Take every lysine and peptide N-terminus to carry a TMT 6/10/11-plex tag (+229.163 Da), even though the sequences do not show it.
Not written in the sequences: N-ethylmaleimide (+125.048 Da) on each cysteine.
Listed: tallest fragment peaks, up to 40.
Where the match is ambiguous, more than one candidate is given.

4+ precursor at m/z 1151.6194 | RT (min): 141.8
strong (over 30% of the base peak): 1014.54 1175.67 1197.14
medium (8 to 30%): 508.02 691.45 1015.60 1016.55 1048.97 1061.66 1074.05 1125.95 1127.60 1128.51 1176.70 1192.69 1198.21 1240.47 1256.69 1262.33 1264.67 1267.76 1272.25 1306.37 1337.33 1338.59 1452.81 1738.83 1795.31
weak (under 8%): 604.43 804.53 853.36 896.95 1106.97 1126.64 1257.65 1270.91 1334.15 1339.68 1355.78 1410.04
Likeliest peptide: KGALEGSSGSASQSSSEIEVPLLGSSGSAEVELPLLSCK
Conf.: high, 90%
Chemical formula: C189[13C]12H335N46[15N]3O70S
Precursor mass error: +6.3 ppm
Bond coverage: 14 of 38
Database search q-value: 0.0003
From protein: CDKN2A-interacting protein (Cdkn2aip, Q8BI72)
Position in protein: 265-303
Organism: Mus musculus
Peak labels:
508.02	b6(2+) or y6(2+)
604.43	y2
691.45	y3
804.53	y4
853.36	b14(2+)
896.95	b15(2+)
1014.54	y6
1015.60	y6 iso1
1061.66	b18(2+)
1125.95	b19(2+)
1127.60	y7
1175.67	b20(2+)
1256.69	y8
1257.65	y8 iso1
1337.33	b23(2+)
1355.78	y9
1452.81	b26(2+)
1738.83	b32(2+)
1795.31	y33(2+) or b33(2+)

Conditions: The specimen is from Mus musculus. Digestion was done with trypsin. Acquisition details: instrument LTQ Orbitrap Velos, fragmentation CID. Low-resolution MS/MS; allow 0.5 m/z on fragment masses.